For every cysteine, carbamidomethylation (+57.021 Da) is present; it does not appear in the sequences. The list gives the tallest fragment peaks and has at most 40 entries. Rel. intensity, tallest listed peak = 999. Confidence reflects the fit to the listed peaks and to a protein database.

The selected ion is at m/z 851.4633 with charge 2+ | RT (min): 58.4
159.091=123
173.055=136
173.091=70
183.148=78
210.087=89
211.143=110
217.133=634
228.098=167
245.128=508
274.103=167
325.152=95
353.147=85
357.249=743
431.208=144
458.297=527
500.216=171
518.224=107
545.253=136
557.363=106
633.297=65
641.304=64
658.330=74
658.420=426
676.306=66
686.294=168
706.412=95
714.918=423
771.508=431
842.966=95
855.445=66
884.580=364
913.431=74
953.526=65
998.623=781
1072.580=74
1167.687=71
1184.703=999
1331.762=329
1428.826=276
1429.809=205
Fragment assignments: 357.249 is y3; 458.297 is y4; 557.363 is y5; 658.420 is y6; 884.580 is y8; 998.623 is y9; 1184.703 is y10; 1331.762 is y11; 1428.826 is y12; 714.918 is y12²⁺; 173.055 is b2; 274.103 is b3; 518.224 is b5; 1167.687 is y10-NH3; 353.147 is b4-H2O; 500.216 is b5-H2O; 686.294 is b6-H2O; 183.148 is internal PI-CO; 211.143 is internal PI; 217.133 is internal PF-CO; 245.128 is internal PF; 431.208 is internal PFW; 545.253 is internal PFWN; 658.330 is internal PFWNL; 159.091 is Imm-W
Peptide call: N[Deamidated]GTPFWNLLTVTPIK 0.99
Modified residues: deamidation on N1
Monoisotopic mass: 1700.9138 Da
Precursor error: -1.0 ppm
Matched intensity: 82%
Bond coverage: 10 of 14

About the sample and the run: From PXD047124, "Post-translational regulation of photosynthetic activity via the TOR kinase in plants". The sample was obtained from Nicotiana benthamiana. Digestion of the proteins employed trypsin. Setup: Q Exactive, HCD.